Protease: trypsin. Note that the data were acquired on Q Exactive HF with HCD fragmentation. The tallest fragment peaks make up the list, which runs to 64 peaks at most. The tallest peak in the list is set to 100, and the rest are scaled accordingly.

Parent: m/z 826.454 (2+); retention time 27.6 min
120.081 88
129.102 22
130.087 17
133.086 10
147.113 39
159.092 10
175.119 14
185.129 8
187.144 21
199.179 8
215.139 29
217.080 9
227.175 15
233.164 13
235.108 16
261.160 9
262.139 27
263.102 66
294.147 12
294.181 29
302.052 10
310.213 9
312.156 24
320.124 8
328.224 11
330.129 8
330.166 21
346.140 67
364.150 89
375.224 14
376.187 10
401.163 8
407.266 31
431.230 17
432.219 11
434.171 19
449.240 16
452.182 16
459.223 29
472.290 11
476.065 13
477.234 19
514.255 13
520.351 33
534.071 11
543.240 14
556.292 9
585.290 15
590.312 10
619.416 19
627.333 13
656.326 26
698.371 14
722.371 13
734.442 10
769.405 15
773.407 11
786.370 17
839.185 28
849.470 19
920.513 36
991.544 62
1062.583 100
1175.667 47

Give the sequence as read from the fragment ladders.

The precursor has m/z 826.454 and charge 2+, which gives a neutral mass of 1650.893 Da.

y series, C-terminal end first, starting from the mass of water plus a proton (19.018):
y1 147.113: +128.095 = K
y2 294.181: +147.068 = F
y3 407.266: +113.085 = L/I
y4 520.351: +113.085 = L/I
y5 619.416: +99.065 = V
y6 734.442: +115.026 = D
y7 849.470: +115.028 = D
y8 920.513: +71.043 = A
y9 991.544: +71.031 = A
y10 1062.583: +71.039 = A
y11 1175.667: +113.084 = L/I
The last y ion falls 476.23 short of MH+, which corresponds to an open gap

In the b series, reading runs from the N-terminus and begins at a proton (1.007):
b2 263.102: +262.095 = a gap (could be D + F, or M + M, in either order)
b3 364.150: +101.048 = T
b4 477.234: +113.084 = L/I
b5 590.312: +113.078 = L/I

Putting the steps together: (262.095 Da)TLLAAADDVLLFK. This is not a full sequence. Any L could be I.

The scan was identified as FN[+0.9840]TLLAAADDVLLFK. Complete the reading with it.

262.095 = FN[+0.9840] (calculated 262.095)
Whole peptide: calculated 1650.887 Da, measured 1650.893.

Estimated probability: 98%
What each peak is:
120.081 F immonium
129.102 y1-H2O+
130.087 y1-NH3+
147.113 y1+
185.129 internal LA
187.144 internal TL-CO
199.179 internal LL-CO
215.139 internal TL
217.080 internal N[+0.9840]T
227.175 internal LL
233.164 internal LF-CO
235.108 a2+
261.160 internal LF
263.102 b2+
294.181 y2+
310.213 internal TLL-H2O
312.156 internal N[+0.9840]TL-H2O
328.224 internal TLL
330.129 internal DDV
330.166 internal N[+0.9840]TL
346.140 b3-H2O+
364.150 b3+
401.163 internal ADDV
407.266 y3+
449.240 a4+
459.223 b4-H2O+
477.234 b4+
520.351 y4+
590.312 b5+
619.416 y5+
734.442 y6+
849.470 y7+
920.513 y8+
991.544 y9+
1062.583 y10+
1175.667 y11+